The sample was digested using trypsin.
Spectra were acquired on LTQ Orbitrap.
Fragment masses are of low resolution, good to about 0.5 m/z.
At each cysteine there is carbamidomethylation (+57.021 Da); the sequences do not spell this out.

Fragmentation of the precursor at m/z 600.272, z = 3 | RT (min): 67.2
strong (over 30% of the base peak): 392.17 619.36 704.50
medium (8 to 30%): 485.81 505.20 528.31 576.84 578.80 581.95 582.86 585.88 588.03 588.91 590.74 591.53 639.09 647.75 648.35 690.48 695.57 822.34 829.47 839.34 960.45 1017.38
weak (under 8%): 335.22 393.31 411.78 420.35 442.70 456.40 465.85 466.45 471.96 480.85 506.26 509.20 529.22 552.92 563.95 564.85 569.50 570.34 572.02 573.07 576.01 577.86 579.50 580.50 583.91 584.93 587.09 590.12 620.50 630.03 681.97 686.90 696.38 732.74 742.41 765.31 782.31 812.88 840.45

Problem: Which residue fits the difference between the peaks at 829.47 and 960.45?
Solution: The gap comes to 130.98. The residue that fits is methionine (M), residue mass 131.04.

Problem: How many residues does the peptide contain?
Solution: Its length is 15 residues.

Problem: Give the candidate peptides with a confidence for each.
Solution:
  VNDHLYSMGYNIGCR (confidence 0.99)

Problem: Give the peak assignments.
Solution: y2 at 335.22 | y3 at 392.17 | y4 at 505.20 | y5 at 619.36 | y6 at 782.31 | y7 at 839.34 | y7 2+ at 420.35 | y8 2+ at 485.81 | b6 at 742.41 | b7 at 829.47 | b8 at 960.45 | b8 2+ at 480.85 | b9 at 1017.38 | b9 2+ at 509.20 | b10 2+ at 590.74 | b11 2+ at 647.75 | b12 2+ at 704.50 | b14 2+ at 812.88 | y6-NH3 at 765.31 | y7-NH3 at 822.34 | b10-H2O 2+ at 581.95 | y3 isotope at 393.31 | y4 isotope at 506.26 | y5 isotope at 620.50 | y7 isotope at 840.45

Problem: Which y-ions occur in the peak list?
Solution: y2, y3, y4, y5, y6, y7 and y8.

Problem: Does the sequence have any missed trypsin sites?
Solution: Missed sites: 0.

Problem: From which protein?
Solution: Trafficking protein particle complex subunit BET3 (BET3, P36149), residues 52 to 66.

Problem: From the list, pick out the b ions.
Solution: b6, b7, b8, b9, b10, b11, b12 and b14.